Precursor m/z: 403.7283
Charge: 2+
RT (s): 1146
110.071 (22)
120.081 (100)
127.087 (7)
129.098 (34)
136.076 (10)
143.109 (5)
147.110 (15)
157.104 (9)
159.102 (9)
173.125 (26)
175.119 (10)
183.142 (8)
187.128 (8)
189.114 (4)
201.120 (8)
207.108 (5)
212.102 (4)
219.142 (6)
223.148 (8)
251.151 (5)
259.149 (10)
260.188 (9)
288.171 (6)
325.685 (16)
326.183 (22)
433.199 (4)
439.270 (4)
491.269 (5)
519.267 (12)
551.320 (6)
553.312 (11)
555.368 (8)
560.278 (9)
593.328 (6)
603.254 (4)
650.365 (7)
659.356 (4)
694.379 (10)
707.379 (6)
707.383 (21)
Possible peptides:
#1 VGPNLHGI [secure]
Error: -3.2 ppm; Intensity explained: 24%; Bond coverage: 5 of 7; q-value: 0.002; Cleavage: one end was not made by the enzyme; Order not fixed by the main ion series: H6-I8
Marked peaks:
ion	m/z
imm H	110.071
y6^2	325.685
y3	326.183
y4	439.270
int. PNLHG	519.267
y5	553.312
y6	650.365
y7	707.383

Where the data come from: Peptides were produced with trypsin as the protease.